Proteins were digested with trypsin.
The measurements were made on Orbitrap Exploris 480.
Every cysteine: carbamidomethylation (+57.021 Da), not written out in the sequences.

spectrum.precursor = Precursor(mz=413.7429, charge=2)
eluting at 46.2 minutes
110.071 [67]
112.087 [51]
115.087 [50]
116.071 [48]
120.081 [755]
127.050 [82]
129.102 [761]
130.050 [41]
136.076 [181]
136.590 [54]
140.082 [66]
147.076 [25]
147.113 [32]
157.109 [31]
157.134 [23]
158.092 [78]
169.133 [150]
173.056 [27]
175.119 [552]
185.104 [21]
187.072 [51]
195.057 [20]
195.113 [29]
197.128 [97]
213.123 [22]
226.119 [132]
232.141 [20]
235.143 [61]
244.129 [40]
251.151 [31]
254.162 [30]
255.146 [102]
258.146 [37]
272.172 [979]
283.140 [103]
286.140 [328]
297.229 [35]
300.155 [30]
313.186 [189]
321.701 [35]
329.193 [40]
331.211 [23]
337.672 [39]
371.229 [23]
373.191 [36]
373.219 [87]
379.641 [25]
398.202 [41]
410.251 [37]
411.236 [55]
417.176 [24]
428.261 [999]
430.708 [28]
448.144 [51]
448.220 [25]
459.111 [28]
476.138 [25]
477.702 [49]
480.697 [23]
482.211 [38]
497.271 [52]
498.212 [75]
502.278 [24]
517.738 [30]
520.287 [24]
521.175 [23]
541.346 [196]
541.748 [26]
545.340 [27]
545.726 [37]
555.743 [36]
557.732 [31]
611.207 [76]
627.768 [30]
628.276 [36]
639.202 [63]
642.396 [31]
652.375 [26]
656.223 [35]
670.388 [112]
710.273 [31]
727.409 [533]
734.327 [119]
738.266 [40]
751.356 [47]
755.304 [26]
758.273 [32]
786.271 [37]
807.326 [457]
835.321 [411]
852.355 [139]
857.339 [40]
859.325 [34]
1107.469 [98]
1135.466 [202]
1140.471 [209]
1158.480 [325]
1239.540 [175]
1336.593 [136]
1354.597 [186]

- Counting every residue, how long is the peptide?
  A total of 8 residues.

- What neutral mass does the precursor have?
  From (m/z − 1.00728) × 2 we get 825.471 Da.

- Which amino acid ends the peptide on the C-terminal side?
  R = arginine.

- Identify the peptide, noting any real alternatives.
  VGEIPVGR
How sure: 0.99

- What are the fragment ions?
  immonium R-NH3 112.087
a(2) 129.102
y(1)-H2O 157.109
y(1)-NH3 158.092
y(1) 175.119
y(2) 232.141
a(3) 258.146
b(3) 286.140
internal GEI 300.155
y(3) 331.211
y(4)-H2O 410.251
y(4)-NH3 411.236
y(4) 428.261
y(5) 541.346
y(6) 670.388
y(7) 727.409

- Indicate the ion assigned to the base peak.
  The peak at m/z 428.261 is y(4): the last 4 residues (PVGR), charge 1+.

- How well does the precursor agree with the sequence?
  Error +0.5 ppm vs. calculated m/z 413.7427.

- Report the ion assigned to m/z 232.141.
  Peak at m/z 232.141, assigned y(2): the last 2 residues (GR), charge 1+.

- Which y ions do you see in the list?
  y1, y2, y3, y4, y5, y6 and y7.